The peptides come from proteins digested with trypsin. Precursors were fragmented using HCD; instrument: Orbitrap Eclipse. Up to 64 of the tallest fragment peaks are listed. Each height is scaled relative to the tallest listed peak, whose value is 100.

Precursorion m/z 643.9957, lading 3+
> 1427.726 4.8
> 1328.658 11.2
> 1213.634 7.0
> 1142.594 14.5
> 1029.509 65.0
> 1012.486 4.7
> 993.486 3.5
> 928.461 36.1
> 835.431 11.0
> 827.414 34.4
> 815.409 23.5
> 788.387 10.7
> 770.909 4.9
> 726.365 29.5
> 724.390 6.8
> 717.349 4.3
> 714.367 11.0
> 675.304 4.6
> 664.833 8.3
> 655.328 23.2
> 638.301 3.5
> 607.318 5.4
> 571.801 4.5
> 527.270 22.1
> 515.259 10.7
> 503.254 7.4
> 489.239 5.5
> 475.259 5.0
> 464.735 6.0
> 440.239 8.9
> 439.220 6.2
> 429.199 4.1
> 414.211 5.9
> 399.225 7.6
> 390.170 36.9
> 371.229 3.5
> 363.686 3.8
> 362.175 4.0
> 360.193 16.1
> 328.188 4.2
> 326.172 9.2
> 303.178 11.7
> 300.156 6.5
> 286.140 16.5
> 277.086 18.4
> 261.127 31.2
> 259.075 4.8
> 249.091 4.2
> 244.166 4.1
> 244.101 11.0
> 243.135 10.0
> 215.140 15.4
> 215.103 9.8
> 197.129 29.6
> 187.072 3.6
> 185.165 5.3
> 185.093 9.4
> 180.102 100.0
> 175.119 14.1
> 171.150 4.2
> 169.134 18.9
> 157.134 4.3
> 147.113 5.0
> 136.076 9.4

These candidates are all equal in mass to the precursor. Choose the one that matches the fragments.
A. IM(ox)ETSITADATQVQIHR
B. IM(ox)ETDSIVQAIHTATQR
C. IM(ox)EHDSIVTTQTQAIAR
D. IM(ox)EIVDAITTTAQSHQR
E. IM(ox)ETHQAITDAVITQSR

It's D: IM(ox)EIVDAITTTAQSHQR.

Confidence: very likely, 95%
Peak assignments: 1029.509: y9; 390.170: b3; 928.461: y8; 827.414: y7; 261.127: b2; 197.129: b2-CH4SO; 726.365: y6; 655.328: y5; 527.270: y4; 277.086: internal-M(ox)E; 286.140: internal-VDA; 215.140: internal-IT; 1142.594: y10; 175.119: y1; 303.178: y2; 1328.658: y12; 835.431: y15²⁺; 714.367: y13²⁺; 788.387: b7; 515.259: y9²⁺; 243.135: internal-EI; 215.103: internal-VD; 326.172: b3-CH4SO; 440.239: y3; 664.833: y12²⁺; 399.225: internal-IVDA; 503.254: b4; 1213.634: y11; 724.390: b7-CH4SO; 300.156: internal-DAI; 464.735: y8²⁺; 414.211: y7²⁺; 489.239: internal-M(ox)EIV; 607.318: y11²⁺; 475.259: a4; 770.909: y14²⁺; 1427.726: y13; 259.075: internal-M(ox)E-H2O; 1012.486: y9-NH3; 571.801: y10²⁺; 717.349: b6; 328.188: internal-IVD; 249.091: internal-M(ox)E-CO; 362.175: a3; 363.686: y6²⁺; 187.072: internal-DA; 638.301: y5-NH3